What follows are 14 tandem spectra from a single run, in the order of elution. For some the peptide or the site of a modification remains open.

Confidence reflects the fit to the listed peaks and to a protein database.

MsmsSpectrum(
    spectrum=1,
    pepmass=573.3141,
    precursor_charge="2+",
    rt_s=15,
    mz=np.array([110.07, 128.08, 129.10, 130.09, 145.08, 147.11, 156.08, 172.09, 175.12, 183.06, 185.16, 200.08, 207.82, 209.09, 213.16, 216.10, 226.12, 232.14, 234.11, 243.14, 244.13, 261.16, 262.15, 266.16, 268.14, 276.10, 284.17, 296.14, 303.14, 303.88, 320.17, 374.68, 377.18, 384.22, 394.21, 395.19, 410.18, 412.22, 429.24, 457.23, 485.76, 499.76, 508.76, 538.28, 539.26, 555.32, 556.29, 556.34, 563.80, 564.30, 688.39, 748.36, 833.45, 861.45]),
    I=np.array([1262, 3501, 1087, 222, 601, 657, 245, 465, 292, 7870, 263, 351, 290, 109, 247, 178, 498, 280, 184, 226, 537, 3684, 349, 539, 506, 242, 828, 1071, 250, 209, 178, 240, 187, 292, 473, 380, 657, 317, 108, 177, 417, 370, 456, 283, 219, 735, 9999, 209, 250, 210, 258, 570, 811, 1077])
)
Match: YRHPGHIHK via the M+1 peak (moderate, 70%)
Fragment annotation: y1 at 147.11, y2 at 284.17, y6 at 688.39, b2 at 320.17, b3 at 457.23, b6 at 748.36, b6++ at 374.68, b7 at 861.45, b8++ at 499.76, y1-H2O at 129.10, y1-NH3 at 130.09, y2-H2O at 266.16, b2-NH3 at 303.14, a7 at 833.45, precursor-H2O++ at 563.80, precursor-NH3++ at 564.30, imm(H) at 110.07

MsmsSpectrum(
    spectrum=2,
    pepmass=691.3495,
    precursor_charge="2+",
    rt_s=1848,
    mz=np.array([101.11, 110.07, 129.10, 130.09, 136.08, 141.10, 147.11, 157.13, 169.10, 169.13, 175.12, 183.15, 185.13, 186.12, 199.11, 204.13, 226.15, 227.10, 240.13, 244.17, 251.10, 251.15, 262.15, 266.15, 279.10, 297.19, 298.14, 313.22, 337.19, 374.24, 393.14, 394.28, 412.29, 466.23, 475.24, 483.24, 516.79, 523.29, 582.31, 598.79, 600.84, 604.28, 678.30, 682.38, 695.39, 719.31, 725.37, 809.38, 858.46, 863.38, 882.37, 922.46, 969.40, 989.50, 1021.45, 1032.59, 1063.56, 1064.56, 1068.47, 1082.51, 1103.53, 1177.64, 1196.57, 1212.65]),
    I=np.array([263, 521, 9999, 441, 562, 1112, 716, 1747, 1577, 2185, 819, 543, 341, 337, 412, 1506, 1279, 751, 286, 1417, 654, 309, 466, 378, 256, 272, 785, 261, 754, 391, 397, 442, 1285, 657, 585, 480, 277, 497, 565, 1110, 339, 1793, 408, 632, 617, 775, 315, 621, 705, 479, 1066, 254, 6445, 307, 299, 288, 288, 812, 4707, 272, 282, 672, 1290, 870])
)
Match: AIKVSYDEWNR via the M+1 peak (very strong, 99%)
Source protein: Glycogen debranching enzyme (AGL, P35573); Protein positions: 1319-1329
Fragment annotation: y1 at 175.12, y3 at 475.24, y4 at 604.28, y5 at 719.31, y6 at 882.37, y7 at 969.40, y8 at 1068.47, y9 at 1196.57, y9++ at 598.79, b2 at 185.13, b3 at 313.22, b4 at 412.29, b4-H2O at 394.28, a2 at 157.13, imm(K) at 101.11, imm(Y) at 136.08

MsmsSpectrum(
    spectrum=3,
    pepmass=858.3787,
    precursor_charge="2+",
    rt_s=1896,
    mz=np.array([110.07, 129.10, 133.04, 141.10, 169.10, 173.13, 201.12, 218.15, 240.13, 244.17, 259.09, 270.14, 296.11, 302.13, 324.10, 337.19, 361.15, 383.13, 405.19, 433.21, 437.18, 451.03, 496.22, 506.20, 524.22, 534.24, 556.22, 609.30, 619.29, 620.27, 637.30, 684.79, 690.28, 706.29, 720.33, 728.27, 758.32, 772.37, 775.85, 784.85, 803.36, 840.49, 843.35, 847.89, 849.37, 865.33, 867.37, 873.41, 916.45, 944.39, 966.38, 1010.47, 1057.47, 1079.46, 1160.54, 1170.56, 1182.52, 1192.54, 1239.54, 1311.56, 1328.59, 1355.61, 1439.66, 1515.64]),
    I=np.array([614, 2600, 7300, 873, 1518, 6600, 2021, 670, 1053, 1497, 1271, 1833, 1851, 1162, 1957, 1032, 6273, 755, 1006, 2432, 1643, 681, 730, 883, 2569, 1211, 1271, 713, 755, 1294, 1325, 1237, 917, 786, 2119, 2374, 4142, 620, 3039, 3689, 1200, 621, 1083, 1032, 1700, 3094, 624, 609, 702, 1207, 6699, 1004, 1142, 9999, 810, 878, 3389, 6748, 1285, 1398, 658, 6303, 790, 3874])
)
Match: unidentified

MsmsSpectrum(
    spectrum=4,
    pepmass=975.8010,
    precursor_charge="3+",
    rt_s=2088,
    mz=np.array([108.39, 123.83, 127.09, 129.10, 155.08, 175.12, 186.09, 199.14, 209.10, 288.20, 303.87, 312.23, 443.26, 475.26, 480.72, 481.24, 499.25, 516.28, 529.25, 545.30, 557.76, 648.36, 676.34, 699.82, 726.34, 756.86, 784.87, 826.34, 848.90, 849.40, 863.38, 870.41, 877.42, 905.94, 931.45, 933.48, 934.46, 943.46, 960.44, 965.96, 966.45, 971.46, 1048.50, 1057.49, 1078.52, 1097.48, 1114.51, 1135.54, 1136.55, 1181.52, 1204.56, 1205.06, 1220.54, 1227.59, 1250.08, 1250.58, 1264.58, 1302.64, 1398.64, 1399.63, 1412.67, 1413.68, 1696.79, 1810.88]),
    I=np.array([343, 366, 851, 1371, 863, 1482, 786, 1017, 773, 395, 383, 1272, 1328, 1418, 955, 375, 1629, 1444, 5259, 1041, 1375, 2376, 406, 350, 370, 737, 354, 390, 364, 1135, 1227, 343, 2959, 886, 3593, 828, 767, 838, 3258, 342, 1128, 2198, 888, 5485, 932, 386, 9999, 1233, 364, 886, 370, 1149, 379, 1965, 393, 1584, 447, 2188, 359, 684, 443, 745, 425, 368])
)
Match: KATTNPPC[+57.0215]TPGSEGLGQIGPPGSEDSNVR via the M+2 peak (strong, 90%)
Source protein: Tripartite motif-containing protein 55 (TRIM55, Q9BYV6); Protein positions: 452-480
Fragment annotation: y1 at 175.12, y4 at 475.26, y8 at 863.38, y9 at 960.44, y9++ at 480.72, y10 at 1057.49, y10++ at 529.25, y11 at 1114.51, y11++ at 557.76, y12 at 1227.59, y14 at 1412.67, y24++ at 1204.56, b5 at 516.28, b8 at 870.41, b9 at 971.46, b14 at 1398.64, b14++ at 699.82, b16++ at 784.87, b17 at 1696.79, b17++ at 848.90, y11-NH3 at 1097.48, b5-NH3 at 499.25, int. PG-CO at 127.09, int. PG at 155.08, int. GQ at 186.09, b17++ isotope at 849.40, y24++ isotope at 1205.06, b14 isotope at 1399.63, y14 isotope at 1413.68

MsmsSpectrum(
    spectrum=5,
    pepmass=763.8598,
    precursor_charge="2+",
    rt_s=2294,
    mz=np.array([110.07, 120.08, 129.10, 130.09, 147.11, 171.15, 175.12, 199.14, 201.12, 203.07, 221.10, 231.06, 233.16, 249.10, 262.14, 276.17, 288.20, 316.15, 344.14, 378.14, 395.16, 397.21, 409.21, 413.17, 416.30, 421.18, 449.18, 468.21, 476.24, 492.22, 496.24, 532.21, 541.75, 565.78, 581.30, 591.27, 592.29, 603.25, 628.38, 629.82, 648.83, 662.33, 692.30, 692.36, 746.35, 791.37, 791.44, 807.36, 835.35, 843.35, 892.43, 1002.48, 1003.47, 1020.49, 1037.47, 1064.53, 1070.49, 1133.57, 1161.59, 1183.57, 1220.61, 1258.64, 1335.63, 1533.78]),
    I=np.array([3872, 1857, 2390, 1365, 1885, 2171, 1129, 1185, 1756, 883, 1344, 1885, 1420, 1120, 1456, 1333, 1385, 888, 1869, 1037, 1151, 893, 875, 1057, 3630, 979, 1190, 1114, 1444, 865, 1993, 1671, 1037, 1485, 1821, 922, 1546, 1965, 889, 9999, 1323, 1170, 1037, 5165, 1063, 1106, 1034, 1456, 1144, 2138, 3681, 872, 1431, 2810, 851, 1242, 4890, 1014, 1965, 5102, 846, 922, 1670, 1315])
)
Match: DDILN[-17.0265]GSHPVSFDK (moderate, 70%)
Fragment annotation: y1 at 147.11, y2 at 262.14, y3 at 409.21, y4 at 496.24, y6 at 692.36, y10 at 1070.49, y11 at 1183.57, y11++ at 592.29, y12++ at 648.83, b2 at 231.06, b3 at 344.14, b8 at 835.35, y1-H2O at 129.10, y1-NH3 at 130.09, a2 at 203.07, a3 at 316.15, a8 at 807.36, imm(H) at 110.07, imm(F) at 120.08

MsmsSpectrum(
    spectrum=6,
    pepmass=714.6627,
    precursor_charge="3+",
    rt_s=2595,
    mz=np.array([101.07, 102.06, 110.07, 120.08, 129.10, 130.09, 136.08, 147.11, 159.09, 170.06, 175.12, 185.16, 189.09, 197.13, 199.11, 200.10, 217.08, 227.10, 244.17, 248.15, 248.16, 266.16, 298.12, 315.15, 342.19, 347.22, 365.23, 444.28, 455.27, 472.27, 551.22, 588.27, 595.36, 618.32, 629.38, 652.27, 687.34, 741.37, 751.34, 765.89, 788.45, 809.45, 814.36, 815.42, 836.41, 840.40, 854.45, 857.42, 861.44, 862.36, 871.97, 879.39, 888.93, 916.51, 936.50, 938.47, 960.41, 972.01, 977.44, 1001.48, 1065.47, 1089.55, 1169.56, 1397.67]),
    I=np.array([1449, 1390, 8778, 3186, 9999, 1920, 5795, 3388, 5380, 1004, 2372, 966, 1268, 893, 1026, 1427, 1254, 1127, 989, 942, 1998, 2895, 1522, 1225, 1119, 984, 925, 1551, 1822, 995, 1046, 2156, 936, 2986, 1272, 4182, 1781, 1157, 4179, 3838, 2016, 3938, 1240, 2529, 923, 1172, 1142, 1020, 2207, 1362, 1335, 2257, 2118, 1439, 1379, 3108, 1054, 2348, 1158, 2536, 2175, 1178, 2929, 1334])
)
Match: QIANSQDGYVWQVTDM[+15.9949]NR via the M+1 peak (strong, 90%)
Source protein: RNA-binding protein RO60 (RO60, P10155); Protein positions: 15-32
Fragment annotation: y1 at 175.12, y4 at 551.22, y5 at 652.27, y6 at 751.34, y7 at 879.39, y8 at 1065.47, b8 at 814.36, y5-CH4SO at 588.27, y6-CH4SO at 687.34, y7-NH3 at 862.36, y8-CH4SO at 1001.48, a1 at 101.07, imm(Y) at 136.08, imm(W) at 159.09

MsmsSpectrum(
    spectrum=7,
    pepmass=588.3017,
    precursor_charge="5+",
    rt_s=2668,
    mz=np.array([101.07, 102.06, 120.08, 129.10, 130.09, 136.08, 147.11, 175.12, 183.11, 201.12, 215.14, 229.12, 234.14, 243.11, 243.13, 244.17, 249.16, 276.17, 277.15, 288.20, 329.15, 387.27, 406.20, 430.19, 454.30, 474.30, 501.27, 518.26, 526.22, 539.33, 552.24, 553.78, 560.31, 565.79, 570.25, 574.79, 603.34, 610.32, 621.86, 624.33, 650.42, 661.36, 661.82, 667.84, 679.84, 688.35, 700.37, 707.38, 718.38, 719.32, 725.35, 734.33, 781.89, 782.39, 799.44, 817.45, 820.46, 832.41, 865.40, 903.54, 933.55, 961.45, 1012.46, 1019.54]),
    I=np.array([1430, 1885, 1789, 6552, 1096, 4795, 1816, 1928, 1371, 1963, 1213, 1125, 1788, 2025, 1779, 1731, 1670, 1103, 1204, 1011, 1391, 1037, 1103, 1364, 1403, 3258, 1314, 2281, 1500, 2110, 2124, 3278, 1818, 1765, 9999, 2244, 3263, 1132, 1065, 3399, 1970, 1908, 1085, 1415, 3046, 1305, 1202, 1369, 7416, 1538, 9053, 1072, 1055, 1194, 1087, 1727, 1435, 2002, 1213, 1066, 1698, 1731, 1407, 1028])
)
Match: KALQ[+0.9840]EAHQQALDDLQVEEDKVNSLSK (very weak, 30%) / KALQEAHQ[+0.9840]QALDDLQVEEDKVNSLSK (very weak, 25%) / KALQEAHQQ[+0.9840]ALDDLQVEEDKVNSLSK (very weak, 25%)
The site of the modification is ambiguous.
Source protein: Myosin-6 (MYH6, P13533); Protein positions: 999-1024
Fragment annotation (best match): y1 at 147.11, y2 at 234.14, y9 at 1019.54, y10++ at 574.79, y11++ at 624.33, y12++ at 688.35, b9++ at 518.26, b10++ at 553.78, b11++ at 610.32, b12++ at 667.84, b13++ at 725.35, b14++ at 781.89, y1-H2O at 129.10, y1-NH3 at 130.09, y9-H2O++ at 501.27, y10-H2O++ at 565.79, y12-NH3++ at 679.84, b2-NH3 at 183.11, b5-H2O++ at 277.15, imm(Q) at 101.07, imm(E) at 102.06, b14++ isotope at 782.39

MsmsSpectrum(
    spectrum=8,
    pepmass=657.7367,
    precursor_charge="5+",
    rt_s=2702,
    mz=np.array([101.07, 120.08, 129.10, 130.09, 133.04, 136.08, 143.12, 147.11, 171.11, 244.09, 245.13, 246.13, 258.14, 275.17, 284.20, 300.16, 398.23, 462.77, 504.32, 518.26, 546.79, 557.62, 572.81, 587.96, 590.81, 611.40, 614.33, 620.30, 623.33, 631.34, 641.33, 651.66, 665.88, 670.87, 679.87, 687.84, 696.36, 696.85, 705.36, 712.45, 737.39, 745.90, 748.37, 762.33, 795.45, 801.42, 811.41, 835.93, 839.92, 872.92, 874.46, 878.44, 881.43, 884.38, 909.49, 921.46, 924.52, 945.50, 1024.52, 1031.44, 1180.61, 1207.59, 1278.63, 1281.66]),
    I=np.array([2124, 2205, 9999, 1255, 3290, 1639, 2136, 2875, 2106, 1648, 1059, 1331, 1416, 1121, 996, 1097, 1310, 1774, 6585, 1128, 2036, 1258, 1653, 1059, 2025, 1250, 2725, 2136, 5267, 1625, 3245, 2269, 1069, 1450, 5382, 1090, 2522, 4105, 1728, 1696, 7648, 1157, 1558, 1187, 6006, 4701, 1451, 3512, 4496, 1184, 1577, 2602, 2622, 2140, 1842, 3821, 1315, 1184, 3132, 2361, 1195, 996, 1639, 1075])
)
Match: LRNKVTPN[+0.9840]GYTLDQC[+57.0215]IQTGVDNPGHPFIK via the M+1 peak (strong, 90%)
Source protein: Creatine kinase S-type, mitochondrial (CKMT2, P17540); Protein positions: 76-104
Fragment annotation: y1 at 147.11, y4 at 504.32, y7 at 795.45, y7++ at 398.23, y8 at 909.49, y9 at 1024.52, y11 at 1180.61, y11++ at 590.81, y12 at 1281.66, y12++ at 641.33, y13++ at 705.36, b5 at 611.40, b6 at 712.45, b8 at 924.52, b8++ at 462.77, b10++ at 572.81, b11++ at 623.33, b12++ at 679.87, b13++ at 737.39, b14++ at 801.42, b15++ at 881.43, b15+++ at 587.96, y1-H2O at 129.10, y1-NH3 at 130.09, y13-H2O++ at 696.36, y13-NH3++ at 696.85, b11-H2O++ at 614.33, b12-H2O++ at 670.87, b15-NH3++ at 872.92, int. DQ at 244.09, int. PF at 245.13, int. TGV at 258.14, imm(Q) at 101.07, imm(F) at 120.08, imm(C(cam)) at 133.04, imm(Y) at 136.08

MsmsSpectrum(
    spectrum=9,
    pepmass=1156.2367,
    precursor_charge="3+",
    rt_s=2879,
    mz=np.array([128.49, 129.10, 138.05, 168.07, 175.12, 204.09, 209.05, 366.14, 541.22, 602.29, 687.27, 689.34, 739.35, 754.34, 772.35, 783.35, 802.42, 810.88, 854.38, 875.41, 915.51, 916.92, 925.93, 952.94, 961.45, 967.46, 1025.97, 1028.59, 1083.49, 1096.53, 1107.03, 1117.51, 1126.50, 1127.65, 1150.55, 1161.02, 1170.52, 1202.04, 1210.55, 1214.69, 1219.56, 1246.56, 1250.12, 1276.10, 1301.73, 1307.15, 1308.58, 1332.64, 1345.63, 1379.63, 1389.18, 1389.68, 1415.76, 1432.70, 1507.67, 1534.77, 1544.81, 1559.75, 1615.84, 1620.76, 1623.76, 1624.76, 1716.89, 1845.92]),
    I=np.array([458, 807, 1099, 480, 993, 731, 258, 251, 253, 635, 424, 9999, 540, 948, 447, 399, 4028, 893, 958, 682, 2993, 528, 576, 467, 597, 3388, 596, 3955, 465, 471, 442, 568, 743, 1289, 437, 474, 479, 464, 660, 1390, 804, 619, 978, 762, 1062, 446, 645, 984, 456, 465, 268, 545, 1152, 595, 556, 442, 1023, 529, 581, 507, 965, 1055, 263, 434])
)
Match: AMKDGVHDIPEDAQLETAENSSVIIIPEC[+57.0215]KR via the M+1 peak (very strong, 99%)
Source protein: Titin (TTN, Q8WZ42); Protein positions: 16780-16810
Fragment annotation: y1 at 175.12, y5 at 689.34, y6 at 802.42, y7 at 915.51, y8 at 1028.59, y9 at 1127.65, y10 at 1214.69, y11 at 1301.73, y12 at 1415.76, y13 at 1544.81, y14 at 1615.84, y15 at 1716.89, y16 at 1845.92, y22++ at 1250.12, y25++ at 1432.70, b6 at 602.29, b7 at 739.35, b8 at 854.38, b9 at 967.46, b12 at 1308.58, b13 at 1379.63, b14 at 1507.67, b14++ at 754.34, b15 at 1620.76, b15++ at 810.88, b16++ at 875.41, b17++ at 925.93, b18++ at 961.45, b19++ at 1025.97, b21++ at 1126.50, b23++ at 1219.56, b24++ at 1276.10, b25++ at 1332.64, b26++ at 1389.18, y28-NH3++ at 1559.75, b17-H2O++ at 916.92, b18-NH3++ at 952.94, b21-H2O++ at 1117.51, b22-H2O++ at 1161.02, b23-H2O++ at 1210.55, int. PEDAQ at 541.22, b26++ isotope at 1389.68

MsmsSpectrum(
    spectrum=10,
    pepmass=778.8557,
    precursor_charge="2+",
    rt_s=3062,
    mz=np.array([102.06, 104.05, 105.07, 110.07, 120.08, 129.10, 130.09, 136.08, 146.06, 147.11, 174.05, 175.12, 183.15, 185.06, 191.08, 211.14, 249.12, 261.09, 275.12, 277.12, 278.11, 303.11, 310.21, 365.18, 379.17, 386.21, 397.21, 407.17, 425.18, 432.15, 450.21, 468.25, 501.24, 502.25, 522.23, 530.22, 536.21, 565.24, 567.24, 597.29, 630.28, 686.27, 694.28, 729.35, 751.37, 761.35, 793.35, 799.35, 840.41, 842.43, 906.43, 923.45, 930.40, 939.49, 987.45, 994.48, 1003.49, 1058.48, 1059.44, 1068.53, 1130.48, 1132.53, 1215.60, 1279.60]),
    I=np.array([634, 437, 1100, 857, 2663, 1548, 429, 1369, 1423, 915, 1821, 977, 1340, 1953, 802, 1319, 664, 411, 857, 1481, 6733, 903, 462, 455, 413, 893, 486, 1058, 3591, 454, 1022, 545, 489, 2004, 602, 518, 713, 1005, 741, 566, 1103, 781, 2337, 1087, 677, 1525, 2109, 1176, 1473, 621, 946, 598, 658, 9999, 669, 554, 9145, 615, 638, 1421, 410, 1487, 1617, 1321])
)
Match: SW[+3.9949]FEPLVEDM[+15.9949]QR (strong, 90%)
Source protein: Apolipoprotein E (APOE, P02649); Protein positions: 281-292
Fragment annotation: y1 at 175.12, y3 at 450.21, y4 at 565.24, y5 at 694.28, y6 at 793.35, y7 at 906.43, y8 at 1003.49, y8++ at 502.25, y9 at 1132.53, y10 at 1279.60, b2 at 278.11, b3 at 425.18, y3-CH4SO at 386.21, y4-CH4SO at 501.24, y5-CH4SO at 630.28, y6-CH4SO at 729.35, y7-CH4SO at 842.43, y8-CH4SO at 939.49, y9-CH4SO at 1068.53, y10-CH4SO at 1215.60, b3-H2O at 407.17, b4-H2O at 536.21, int. PL-CO at 183.15, int. PL at 211.14, int. FE-CO at 249.12, int. FE at 277.12, int. PLV at 310.21, imm(E) at 102.06, imm(M) at 104.05, imm(F) at 120.08

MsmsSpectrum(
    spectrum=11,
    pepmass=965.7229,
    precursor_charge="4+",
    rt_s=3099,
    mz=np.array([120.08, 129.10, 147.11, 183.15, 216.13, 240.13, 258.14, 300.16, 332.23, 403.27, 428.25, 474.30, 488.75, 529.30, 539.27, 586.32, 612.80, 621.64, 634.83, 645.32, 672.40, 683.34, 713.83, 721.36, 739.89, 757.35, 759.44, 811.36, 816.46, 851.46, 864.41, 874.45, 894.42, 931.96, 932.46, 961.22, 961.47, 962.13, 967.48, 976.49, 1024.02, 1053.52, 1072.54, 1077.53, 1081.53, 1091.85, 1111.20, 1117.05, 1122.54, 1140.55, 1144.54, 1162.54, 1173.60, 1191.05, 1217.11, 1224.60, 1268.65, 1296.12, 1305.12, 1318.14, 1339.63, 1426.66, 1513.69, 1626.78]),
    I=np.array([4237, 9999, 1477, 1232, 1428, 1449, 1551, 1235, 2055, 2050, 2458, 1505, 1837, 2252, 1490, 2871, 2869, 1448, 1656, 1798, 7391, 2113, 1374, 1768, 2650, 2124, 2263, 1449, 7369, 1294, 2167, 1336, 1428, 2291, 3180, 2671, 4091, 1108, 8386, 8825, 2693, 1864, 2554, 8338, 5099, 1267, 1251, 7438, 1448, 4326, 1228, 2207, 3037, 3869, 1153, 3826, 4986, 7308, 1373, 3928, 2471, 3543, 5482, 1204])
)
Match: KEGITGPPADSSKPIGPDDAIDALSSDFTC[+57.0215]GSPTAAGKK via the M+1 peak (very strong, 99%)
Source protein: Calpastatin (CAST, P20810); Protein positions: 212-250
Fragment annotation: y1 at 147.11, y3 at 332.23, y4 at 403.27, y5 at 474.30, y7 at 672.40, y8 at 759.44, y9 at 816.46, y10 at 976.49, y10++ at 488.75, y11 at 1077.53, y11++ at 539.27, y12 at 1224.60, y12++ at 612.80, y13 at 1339.63, y14 at 1426.66, y14++ at 713.83, y15 at 1513.69, y15++ at 757.35, y16 at 1626.78, y23++ at 1162.54, y24++ at 1191.05, y26++ at 1296.12, y26+++ at 864.41, y33+++ at 1091.85, y35+++ at 1144.54, b2 at 258.14, b4 at 428.25, b5 at 529.30, b6 at 586.32, b9 at 851.46, b11 at 1053.52, b12 at 1140.55, b13 at 1268.65, b13++ at 634.83, b15++ at 739.89, b18++ at 874.45, b19++ at 931.96, b19+++ at 621.64, b20++ at 967.48, b20+++ at 645.32, b21++ at 1024.02, b22++ at 1081.53, b22+++ at 721.36, b23++ at 1117.05, b24++ at 1173.60, b25++ at 1217.11, b27++ at 1318.14, y1-H2O at 129.10, b2-H2O at 240.13, b12-H2O at 1122.54, b22-H2O++ at 1072.54, precursor-NH3++++ at 961.22, int. SK at 216.13, int. EGI at 300.16, imm(F) at 120.08, b19++ isotope at 932.46, precursor-NH3++++ isotope at 961.47

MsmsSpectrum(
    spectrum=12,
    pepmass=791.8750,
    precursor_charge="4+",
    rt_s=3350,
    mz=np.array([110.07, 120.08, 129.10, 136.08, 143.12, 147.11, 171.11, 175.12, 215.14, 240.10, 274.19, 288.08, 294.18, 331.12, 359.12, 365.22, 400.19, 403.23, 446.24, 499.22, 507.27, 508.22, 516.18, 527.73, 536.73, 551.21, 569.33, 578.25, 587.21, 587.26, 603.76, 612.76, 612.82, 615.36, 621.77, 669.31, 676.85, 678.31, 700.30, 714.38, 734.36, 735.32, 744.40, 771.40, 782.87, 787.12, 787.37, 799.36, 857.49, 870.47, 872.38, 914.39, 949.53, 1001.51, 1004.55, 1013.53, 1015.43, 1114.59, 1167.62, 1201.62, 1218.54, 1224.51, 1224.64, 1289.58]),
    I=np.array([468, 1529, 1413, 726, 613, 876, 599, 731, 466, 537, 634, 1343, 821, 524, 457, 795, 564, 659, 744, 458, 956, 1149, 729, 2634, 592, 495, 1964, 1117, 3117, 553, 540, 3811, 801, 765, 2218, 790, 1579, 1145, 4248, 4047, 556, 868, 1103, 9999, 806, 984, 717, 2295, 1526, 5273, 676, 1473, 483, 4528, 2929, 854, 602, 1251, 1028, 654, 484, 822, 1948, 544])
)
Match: QQTEELC[+57.0215]ATIDKVLQDSLSMHSSDSPSR via the M+2 peak (weak, 60%)
Fragment annotation: y1 at 175.12, y4 at 446.24, y7 at 735.32, y8 at 872.38, b11 at 1289.58, y10-H2O++ at 536.73, b2-NH3 at 240.10, precursor-NH3++++ at 787.12, imm(H) at 110.07, precursor-NH3++++ isotope at 787.37

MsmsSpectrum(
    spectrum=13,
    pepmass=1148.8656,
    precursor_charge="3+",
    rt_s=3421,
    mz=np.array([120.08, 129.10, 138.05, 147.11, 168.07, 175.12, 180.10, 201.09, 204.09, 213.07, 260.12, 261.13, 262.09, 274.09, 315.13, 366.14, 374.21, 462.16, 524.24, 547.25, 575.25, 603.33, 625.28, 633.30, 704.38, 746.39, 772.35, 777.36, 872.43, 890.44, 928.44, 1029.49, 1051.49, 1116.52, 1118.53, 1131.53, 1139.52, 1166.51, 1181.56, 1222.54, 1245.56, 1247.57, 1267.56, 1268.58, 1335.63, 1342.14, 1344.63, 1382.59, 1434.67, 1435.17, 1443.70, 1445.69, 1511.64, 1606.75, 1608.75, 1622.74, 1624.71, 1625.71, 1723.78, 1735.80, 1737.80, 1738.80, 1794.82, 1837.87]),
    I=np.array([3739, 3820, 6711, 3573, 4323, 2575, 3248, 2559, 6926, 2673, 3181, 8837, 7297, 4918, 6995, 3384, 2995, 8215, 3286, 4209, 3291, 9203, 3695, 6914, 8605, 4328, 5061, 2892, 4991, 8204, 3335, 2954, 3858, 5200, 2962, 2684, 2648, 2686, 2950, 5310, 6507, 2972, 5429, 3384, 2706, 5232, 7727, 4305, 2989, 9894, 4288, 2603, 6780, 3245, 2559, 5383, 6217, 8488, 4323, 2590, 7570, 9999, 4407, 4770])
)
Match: AENM[+15.9949]LGESTC[+57.0215]AAELLVLLEDTDMTDTPC[+57.0215]KAK via the M+2 peak (strong, 90%)
Source protein: Titin (TTN, Q8WZ42); Protein positions: 3696-3726
Fragment annotation: y1 at 147.11, y5 at 603.33, y6 at 704.38, y9 at 1051.49, y10 at 1166.51, y11 at 1267.56, y12 at 1382.59, y13 at 1511.64, y14 at 1624.71, y15 at 1737.80, y26++ at 1434.67, b2 at 201.09, b3 at 315.13, b4 at 462.16, b5 at 575.25, y1-H2O at 129.10, y11-H2O++ at 625.28, a5 at 547.25, y26++ isotope at 1435.17, y14 isotope at 1625.71, y15 isotope at 1738.80

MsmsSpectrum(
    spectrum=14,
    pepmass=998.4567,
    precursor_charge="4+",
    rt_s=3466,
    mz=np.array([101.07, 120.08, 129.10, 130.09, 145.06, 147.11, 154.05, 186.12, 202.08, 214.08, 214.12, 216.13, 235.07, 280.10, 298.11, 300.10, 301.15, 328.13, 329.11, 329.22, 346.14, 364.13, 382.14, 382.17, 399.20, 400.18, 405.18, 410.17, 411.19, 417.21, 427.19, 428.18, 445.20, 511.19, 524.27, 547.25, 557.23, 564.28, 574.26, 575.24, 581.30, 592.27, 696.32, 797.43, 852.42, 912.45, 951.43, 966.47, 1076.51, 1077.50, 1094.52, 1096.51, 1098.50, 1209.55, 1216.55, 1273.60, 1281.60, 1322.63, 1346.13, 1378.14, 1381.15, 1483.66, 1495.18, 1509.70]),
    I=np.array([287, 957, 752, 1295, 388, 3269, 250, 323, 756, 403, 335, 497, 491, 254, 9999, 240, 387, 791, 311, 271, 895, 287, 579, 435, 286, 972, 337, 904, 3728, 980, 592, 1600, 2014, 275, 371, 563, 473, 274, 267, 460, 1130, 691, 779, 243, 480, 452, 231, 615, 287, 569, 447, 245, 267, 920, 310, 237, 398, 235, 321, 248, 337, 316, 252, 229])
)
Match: GSSNVFSM[+15.9949]FEQAQIQEFKEAFSC[+57.0215]IDQNRDGIIC[+47.9847]K (strong, 90%)
Source protein: Myosin regulatory light chain 2, atrial isoform (MYL7, Q01449); Protein positions: 21-54
Fragment annotation: y1 at 147.11, y2 at 298.11, y3 at 411.19, y4 at 524.27, y5 at 581.30, y6 at 696.32, y7 at 852.42, y8 at 966.47, y9 at 1094.52, y10 at 1209.55, y11 at 1322.63, y18++ at 1096.51, y21++ at 1281.60, y23++ at 1381.15, y25++ at 1509.70, b2 at 145.06, b4 at 346.14, b5 at 445.20, b6 at 592.27, y1-H2O at 129.10, y1-NH3 at 130.09, y2-H2O at 280.10, y9-H2O at 1076.51, y9-NH3 at 1077.50, y20-NH3++ at 1216.55, b3-H2O at 214.08, b4-H2O at 328.13, b4-NH3 at 329.11, b5-H2O at 427.19, b5-NH3 at 428.18, b6-H2O at 574.26, b6-NH3 at 575.24, a5 at 417.21, a6 at 564.28, int. NV-CO at 186.12, int. SN at 202.08, int. NV at 214.12, int. SM[+15.9949] at 235.07, int. SNV at 301.15, int. FSM[+15.9949]-H2O at 364.13, int. FSM[+15.9949] at 382.14, int. FEQ at 405.18, int. SM[+15.9949]FE at 511.19, imm(Q) at 101.07, imm(F) at 120.08

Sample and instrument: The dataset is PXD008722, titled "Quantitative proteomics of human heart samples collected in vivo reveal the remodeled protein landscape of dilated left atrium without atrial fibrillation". The sample was prepared from Homo sapiens. Sample conditions: material: right atrium biopsy; clinical group: mitral valve regurgitation; fraction: 3. Digestion protease: trypsin. MS/MS on Q Exactive, fragmentation by HCD.